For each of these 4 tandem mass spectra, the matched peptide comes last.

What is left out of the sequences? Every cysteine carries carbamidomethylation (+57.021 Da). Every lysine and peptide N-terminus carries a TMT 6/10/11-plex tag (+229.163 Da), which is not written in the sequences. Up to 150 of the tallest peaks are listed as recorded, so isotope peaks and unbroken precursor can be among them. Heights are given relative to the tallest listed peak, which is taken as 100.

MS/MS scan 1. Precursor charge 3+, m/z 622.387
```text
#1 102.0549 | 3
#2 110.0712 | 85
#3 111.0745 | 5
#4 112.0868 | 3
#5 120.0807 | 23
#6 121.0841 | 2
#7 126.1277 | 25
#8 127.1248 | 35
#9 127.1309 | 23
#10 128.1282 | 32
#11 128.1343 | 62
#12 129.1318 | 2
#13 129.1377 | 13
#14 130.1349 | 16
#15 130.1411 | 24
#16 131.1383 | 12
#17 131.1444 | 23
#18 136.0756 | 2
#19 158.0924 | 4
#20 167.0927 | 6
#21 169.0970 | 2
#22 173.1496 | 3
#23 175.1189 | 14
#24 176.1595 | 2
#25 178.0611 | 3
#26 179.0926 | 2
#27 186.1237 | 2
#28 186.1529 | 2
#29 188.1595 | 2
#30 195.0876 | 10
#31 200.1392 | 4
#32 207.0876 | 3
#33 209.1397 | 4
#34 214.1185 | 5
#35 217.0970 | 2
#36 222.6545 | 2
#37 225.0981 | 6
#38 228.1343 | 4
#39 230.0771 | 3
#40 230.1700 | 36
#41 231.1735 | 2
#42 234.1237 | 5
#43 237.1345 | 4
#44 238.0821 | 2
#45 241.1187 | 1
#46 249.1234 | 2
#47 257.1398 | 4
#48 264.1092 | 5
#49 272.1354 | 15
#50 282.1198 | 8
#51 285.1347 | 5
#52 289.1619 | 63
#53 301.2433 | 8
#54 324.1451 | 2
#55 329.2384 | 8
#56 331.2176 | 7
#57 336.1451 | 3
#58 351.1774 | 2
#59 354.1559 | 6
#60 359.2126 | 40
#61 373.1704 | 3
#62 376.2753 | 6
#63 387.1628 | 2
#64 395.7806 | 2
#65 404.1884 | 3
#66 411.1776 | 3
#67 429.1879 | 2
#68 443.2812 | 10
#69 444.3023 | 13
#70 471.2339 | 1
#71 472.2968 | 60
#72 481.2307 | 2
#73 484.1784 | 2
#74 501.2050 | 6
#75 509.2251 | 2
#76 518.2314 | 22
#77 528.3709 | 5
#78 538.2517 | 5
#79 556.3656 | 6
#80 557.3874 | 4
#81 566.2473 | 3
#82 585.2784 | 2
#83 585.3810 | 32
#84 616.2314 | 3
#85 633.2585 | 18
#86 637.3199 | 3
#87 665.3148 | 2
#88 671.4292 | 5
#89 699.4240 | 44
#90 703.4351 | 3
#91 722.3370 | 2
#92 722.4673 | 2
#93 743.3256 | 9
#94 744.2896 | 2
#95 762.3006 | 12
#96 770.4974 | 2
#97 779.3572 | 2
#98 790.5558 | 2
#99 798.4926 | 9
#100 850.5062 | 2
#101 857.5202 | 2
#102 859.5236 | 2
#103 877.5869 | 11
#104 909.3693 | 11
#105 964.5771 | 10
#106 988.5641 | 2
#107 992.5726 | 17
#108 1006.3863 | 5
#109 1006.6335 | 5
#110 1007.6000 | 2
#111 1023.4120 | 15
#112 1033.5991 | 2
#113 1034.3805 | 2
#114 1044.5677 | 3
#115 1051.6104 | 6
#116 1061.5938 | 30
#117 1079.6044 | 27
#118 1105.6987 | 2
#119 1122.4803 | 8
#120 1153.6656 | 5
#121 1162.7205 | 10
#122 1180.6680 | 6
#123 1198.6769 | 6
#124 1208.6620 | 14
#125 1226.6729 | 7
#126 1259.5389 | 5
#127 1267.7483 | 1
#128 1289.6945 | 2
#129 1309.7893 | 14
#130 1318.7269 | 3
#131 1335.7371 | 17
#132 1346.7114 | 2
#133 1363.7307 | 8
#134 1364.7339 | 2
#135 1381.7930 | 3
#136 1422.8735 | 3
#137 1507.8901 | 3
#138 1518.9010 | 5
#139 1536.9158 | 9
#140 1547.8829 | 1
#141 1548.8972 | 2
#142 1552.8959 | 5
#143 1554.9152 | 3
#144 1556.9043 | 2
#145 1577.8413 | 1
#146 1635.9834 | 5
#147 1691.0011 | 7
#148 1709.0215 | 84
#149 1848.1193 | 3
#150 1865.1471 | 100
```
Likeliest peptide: VNIFGVESGKK
Conf.: 0.90
Mods: only the fixed ones
Matched intensity: 36%
Backbone bonds with an ion: 9 of 10
Fragment ions:
- Imm-E, 102.0549
- Imm-F, 120.0807
- Imm-F M+1, 121.0841
- tag reporter, 126.1277
- tag reporter, 127.1248
- tag reporter, 127.1309
- tag reporter, 128.1282
- tag reporter, 128.1343
- tag reporter, 129.1318
- tag reporter, 129.1377
- tag reporter, 130.1349
- tag reporter, 130.1411
- tag reporter, 131.1383
- tag reporter, 131.1444
- whole tag, 230.1700
- whole tag M+1, 231.1735
- a1, 301.2433
- b1, 329.2384
- y1, 376.2753
- y3^2, 395.7806
- b2, 443.2812
- a3, 528.3709
- b3, 556.3656
- b4, 703.4351
- y3, 790.5558
- b6, 859.5236
- y4, 877.5869
- b7, 988.5641
- y5, 1006.6335
- y6, 1105.6987
- y7, 1162.7205
- y8, 1309.7893
- y9, 1422.8735
- y10-H2O, 1518.9010
- y10, 1536.9158
- precursor, 1865.1471

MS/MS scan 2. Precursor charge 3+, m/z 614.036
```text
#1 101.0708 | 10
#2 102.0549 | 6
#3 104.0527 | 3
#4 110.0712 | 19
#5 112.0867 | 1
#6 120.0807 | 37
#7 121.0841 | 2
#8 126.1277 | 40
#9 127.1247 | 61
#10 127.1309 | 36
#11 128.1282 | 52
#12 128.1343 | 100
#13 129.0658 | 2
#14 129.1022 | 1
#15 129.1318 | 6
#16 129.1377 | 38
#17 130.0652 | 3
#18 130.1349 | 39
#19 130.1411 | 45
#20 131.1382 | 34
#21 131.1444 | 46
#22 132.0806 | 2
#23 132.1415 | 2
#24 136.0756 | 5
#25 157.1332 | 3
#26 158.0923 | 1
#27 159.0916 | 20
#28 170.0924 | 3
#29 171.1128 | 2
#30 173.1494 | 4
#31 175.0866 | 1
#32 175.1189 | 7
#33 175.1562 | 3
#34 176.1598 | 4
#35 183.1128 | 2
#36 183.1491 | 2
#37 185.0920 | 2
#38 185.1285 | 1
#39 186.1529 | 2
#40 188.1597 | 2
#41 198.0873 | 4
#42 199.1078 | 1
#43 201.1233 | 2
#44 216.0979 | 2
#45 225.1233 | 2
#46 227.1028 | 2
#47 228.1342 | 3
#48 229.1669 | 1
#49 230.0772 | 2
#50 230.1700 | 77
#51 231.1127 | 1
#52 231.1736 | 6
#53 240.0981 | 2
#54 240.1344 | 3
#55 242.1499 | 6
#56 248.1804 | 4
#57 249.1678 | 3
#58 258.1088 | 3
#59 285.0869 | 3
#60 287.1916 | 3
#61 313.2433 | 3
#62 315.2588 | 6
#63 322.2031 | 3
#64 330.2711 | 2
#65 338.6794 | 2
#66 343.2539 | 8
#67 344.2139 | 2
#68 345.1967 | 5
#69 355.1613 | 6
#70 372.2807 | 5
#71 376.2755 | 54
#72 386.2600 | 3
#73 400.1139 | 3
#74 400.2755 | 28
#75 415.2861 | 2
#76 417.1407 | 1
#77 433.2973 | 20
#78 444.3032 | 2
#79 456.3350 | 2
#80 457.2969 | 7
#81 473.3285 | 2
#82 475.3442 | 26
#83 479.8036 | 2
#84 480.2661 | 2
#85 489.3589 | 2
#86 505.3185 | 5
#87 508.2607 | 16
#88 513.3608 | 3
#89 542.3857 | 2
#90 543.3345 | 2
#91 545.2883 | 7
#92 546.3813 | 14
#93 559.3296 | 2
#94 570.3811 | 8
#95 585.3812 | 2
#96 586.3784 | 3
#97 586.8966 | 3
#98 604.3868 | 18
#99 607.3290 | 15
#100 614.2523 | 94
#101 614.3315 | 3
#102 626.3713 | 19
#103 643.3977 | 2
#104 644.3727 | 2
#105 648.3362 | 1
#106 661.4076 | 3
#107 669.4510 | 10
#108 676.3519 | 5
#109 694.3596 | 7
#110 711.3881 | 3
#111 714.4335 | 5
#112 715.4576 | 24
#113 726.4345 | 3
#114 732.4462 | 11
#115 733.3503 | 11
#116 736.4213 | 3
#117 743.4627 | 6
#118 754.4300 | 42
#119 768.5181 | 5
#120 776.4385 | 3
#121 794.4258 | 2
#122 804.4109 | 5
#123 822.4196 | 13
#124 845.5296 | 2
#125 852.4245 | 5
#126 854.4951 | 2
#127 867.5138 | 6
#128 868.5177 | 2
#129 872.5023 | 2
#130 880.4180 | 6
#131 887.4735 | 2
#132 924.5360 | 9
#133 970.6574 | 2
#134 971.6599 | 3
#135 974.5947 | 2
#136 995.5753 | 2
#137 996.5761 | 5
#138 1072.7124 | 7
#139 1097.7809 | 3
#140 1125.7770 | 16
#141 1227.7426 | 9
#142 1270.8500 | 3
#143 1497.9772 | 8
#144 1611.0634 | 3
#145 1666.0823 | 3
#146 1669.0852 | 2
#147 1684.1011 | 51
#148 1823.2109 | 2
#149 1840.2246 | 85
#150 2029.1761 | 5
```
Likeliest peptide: GIPEQIGALQEVK
Conf.: 0.99
Mods: only the fixed ones
Matched intensity: 53%
Backbone bonds with an ion: 11 of 12
Fragment ions:
- Imm-Q, 101.0708
- Imm-E, 102.0549
- tag reporter, 126.1277
- tag reporter, 127.1247
- tag reporter, 127.1309
- tag reporter, 128.1282
- tag reporter, 128.1343
- tag reporter, 129.1318
- tag reporter, 129.1377
- tag reporter, 130.1349
- tag reporter, 130.1411
- tag reporter, 131.1382
- tag reporter, 131.1444
- tag reporter M+1, 132.1415
- whole tag, 230.1700
- whole tag M+1, 231.1736
- internal IGA, 242.1499
- b1, 287.1916
- internal PEQ, 355.1613
- a2, 372.2807
- y1, 376.2755
- b2, 400.2755
- y2, 475.3442
- y3-H2O, 586.3784
- y3, 604.3868
- b4, 626.3713
- y4-H2O, 714.4335
- a5, 726.4345
- y4, 732.4462
- b5-H2O, 736.4213
- b5, 754.4300
- y5, 845.5296
- b6, 867.5138
- b6 M+1, 868.5177
- b7, 924.5360
- b8, 995.5753

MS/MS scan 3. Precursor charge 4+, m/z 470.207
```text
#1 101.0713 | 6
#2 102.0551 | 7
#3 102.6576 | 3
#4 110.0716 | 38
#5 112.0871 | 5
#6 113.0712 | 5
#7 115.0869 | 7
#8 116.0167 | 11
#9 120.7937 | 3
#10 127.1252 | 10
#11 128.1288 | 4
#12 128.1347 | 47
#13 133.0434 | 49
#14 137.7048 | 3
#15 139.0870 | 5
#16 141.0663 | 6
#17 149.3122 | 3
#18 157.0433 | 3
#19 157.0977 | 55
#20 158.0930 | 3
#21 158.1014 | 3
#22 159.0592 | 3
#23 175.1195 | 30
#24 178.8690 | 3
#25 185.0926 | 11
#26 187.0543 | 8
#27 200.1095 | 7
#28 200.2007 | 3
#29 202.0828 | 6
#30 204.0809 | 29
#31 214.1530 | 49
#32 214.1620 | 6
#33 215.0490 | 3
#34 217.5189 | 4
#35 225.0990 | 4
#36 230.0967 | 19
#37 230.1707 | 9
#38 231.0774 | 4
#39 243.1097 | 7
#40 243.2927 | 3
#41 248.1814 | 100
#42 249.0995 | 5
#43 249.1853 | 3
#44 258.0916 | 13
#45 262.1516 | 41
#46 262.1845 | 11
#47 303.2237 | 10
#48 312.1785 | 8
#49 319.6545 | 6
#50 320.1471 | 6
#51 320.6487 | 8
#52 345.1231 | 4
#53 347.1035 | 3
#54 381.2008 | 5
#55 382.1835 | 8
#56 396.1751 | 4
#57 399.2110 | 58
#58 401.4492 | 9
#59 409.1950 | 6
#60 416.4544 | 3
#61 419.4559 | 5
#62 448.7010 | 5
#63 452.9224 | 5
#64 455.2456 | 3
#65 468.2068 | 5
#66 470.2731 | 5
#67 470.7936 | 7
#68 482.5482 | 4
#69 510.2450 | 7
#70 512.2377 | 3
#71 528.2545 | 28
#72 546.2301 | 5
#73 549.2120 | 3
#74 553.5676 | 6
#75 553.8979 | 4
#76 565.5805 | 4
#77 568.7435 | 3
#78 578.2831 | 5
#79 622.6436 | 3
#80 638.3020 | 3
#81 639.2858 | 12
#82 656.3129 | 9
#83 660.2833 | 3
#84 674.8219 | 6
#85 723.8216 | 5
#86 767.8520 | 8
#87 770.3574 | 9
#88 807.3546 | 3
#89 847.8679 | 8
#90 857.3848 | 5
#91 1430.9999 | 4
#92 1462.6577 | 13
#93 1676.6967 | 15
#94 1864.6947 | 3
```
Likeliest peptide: SPCADTCSNQEHSR
Conf.: 0.99
Mods: only the fixed ones
Matched intensity: 41%
Backbone bonds with an ion: 7 of 13
Fragment ions:
- Imm-Q, 101.0713
- Imm-E, 102.0551
- Imm-H, 110.0716
- Imm-R-NH3, 112.0871
- tag reporter, 127.1252
- tag reporter, 128.1288
- tag reporter, 128.1347
- Imm-C(cam), 133.0434
- y1-NH3, 158.0930
- y1, 175.1195
- y3^2, 200.1095
- whole tag, 230.1707
- y2, 262.1516
- y5-H2O^2, 319.6545
- y5-NH3^2, 320.1471
- internal CAD, 347.1035
- y3-H2O, 381.2008
- y3-NH3, 382.1835
- y3, 399.2110
- y4-H2O, 510.2450
- y4, 528.2545
- y5-H2O, 638.3020
- y5-NH3, 639.2858
- y5, 656.3129
- y6, 770.3574
- y7, 857.3848

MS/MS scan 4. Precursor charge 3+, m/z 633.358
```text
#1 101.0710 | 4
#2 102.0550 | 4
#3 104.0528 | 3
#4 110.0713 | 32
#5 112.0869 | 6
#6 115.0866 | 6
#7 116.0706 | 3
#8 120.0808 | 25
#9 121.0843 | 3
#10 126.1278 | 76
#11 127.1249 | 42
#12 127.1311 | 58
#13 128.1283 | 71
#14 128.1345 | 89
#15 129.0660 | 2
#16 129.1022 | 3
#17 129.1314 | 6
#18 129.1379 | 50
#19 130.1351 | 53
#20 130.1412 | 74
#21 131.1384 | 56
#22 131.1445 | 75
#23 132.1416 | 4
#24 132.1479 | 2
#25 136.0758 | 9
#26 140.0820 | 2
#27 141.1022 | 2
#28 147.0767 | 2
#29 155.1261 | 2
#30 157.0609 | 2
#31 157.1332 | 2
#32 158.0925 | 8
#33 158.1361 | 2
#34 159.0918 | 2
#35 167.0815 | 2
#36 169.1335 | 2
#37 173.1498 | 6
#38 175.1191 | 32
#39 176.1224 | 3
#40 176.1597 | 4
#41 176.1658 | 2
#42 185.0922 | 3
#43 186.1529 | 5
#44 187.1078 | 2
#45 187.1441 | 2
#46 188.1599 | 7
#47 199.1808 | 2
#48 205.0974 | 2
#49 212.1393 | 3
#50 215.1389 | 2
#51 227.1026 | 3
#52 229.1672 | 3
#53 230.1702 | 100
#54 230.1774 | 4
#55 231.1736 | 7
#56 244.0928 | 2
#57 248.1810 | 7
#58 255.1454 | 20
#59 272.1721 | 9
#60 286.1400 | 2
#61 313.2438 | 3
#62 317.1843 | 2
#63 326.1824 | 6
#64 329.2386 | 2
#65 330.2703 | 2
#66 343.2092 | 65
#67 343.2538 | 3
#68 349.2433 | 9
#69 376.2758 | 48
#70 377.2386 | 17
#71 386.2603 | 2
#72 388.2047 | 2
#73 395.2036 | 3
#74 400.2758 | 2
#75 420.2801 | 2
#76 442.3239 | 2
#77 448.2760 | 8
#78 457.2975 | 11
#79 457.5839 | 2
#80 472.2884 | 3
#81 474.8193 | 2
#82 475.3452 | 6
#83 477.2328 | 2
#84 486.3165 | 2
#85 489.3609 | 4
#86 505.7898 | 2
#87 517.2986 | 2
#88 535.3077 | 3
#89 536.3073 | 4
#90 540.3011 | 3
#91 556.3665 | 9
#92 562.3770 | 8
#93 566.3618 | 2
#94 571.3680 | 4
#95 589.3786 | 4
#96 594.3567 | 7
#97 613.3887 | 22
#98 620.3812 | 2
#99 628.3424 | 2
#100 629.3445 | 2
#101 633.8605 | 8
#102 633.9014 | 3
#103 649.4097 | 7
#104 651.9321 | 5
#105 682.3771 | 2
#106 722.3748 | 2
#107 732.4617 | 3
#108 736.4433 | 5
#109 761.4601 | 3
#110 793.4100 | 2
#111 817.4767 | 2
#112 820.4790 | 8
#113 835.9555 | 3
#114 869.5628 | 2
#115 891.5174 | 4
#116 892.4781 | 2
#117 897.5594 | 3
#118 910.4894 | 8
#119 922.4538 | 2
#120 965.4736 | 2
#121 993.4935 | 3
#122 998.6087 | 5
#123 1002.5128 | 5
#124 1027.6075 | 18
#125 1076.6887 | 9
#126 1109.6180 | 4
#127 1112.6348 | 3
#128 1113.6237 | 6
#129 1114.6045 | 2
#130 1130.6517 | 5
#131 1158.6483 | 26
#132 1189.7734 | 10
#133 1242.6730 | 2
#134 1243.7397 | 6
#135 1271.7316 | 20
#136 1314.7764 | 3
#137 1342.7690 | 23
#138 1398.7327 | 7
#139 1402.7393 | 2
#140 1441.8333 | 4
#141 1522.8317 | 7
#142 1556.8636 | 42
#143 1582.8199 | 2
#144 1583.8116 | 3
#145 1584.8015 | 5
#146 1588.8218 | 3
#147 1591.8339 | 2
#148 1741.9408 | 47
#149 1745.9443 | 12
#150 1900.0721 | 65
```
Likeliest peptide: FYKEMLAVDAPR
Conf.: 0.95
Mods: only the fixed ones
Matched intensity: 57%
Backbone bonds with an ion: 7 of 11
Fragment ions:
- Imm-E, 102.0550
- Imm-M, 104.0528
- Imm-R-NH3, 112.0869
- Imm-F, 120.0808
- Imm-F M+1, 121.0843
- tag reporter, 126.1278
- tag reporter, 127.1249
- tag reporter, 127.1311
- tag reporter, 128.1283
- tag reporter, 128.1345
- tag reporter, 129.1314
- tag reporter, 129.1379
- tag reporter, 130.1351
- tag reporter, 130.1412
- tag reporter, 131.1384
- tag reporter, 131.1445
- tag reporter M+1, 132.1416
- tag reporter M+1, 132.1479
- Imm-Y, 136.0758
- y1-NH3, 158.0925
- y1, 175.1191
- y1 M+1, 176.1224
- whole tag, 230.1702
- whole tag M+1, 231.1736
- y2-NH3, 255.1454
- y2, 272.1721
- internal AVD, 286.1400
- y3-NH3, 326.1824
- y3, 343.2092
- a1, 349.2433
- b1, 377.2386
- b2, 540.3011
- y6, 628.3424
- a3, 869.5628
- b3, 897.5594

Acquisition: The sample was taken from Homo sapiens. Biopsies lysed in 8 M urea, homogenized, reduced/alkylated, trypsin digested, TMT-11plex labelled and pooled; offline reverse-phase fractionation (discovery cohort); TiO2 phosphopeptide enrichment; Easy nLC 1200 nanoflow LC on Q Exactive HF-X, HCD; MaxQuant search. The peptides result from digestion with trypsin. The instrument in this experiment was Q Exactive HF-X. These are deconvoluted peaks, so an ion of higher charge, the precursor included, can appear at its 1+ m/z.